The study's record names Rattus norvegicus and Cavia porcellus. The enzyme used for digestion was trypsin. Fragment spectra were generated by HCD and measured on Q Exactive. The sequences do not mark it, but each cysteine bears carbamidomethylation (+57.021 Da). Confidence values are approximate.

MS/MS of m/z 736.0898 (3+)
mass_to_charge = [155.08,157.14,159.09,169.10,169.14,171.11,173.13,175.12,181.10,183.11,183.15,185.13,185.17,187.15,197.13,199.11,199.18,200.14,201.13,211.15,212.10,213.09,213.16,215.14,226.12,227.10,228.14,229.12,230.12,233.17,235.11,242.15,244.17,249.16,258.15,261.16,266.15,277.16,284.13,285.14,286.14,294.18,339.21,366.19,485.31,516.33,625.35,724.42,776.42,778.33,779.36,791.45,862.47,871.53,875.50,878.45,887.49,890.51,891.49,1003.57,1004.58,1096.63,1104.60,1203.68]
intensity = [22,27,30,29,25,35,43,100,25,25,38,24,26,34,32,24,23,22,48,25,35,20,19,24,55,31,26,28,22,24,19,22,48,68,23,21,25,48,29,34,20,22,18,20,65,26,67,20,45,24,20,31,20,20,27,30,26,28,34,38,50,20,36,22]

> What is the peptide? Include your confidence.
{"HFVLQPPAIVTQVMEVNKR": 0.99}

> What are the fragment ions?
175.12	y(1)
516.33	y(4)
776.42	y(6)
875.50	y(7)
1104.60	y(9)
791.45	y(14)++
285.14	b(2)
625.35	b(5)
890.51	b(8)
1003.57	b(9)
1203.68	b(11)
366.19	b(3)-H2O
266.15	int(PPA)
339.21	int(LQP)

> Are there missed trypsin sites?
1, namely after K18.

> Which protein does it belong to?
Collagen alpha-3(VI) chain (Col6a3, A0A8I6AHL9, Rattus norvegicus), residues 426 to 444 (not unique: other genes encoding it, 1).

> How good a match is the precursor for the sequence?
The m/z should be 736.0770 in theory, so the error is +17.4 ppm.